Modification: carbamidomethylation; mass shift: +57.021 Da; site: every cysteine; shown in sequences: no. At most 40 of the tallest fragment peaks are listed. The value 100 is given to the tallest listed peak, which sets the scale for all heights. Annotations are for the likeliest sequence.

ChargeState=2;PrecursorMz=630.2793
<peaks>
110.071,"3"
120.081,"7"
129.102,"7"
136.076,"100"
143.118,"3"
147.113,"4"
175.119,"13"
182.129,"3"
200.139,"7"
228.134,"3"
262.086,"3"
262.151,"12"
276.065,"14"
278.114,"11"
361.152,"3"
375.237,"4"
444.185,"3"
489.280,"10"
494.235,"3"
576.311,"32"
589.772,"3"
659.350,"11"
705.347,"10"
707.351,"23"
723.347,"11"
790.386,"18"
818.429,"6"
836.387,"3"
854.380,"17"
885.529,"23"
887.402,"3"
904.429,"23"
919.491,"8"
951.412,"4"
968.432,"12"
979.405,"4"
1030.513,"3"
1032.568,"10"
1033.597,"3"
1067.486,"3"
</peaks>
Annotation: {"175.119": "y1", "262.151": "y2", "375.237": "y3", "489.280": "y4", "576.311": "y5", "723.347": "y6", "854.380": "y7", "968.432": "y8", "659.350": "y6-CH4SO", "790.386": "y7-CH4SO", "836.387": "y7-H2O", "904.429": "y8-CH4SO", "951.412": "y8-NH3", "200.139": "NL-CO internal", "228.134": "NL internal", "278.114": "YN internal", "136.076": "immonium Y"}
Top candidate: GAYNMM(+15.99)SNLSR, tentative, 55%; alternatively GAYNM(+15.99)MSNLSR, tentative, 45%
Same sequence; the site is what is uncertain.
Protein match: Threonine dehydratase 2 biosynthetic, chloroplastic (TD2, P25306) | Protein's organism: Solanum lycopersicum | Measured neutral mass: 1258.544 Da

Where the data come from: The analysed material came from Solanum lycopersicum. Conditions of this sample: strain: Micro-Tom; material: stamens from 10 mm floral buds. The protease used was trypsin. Spectra from Q Exactive.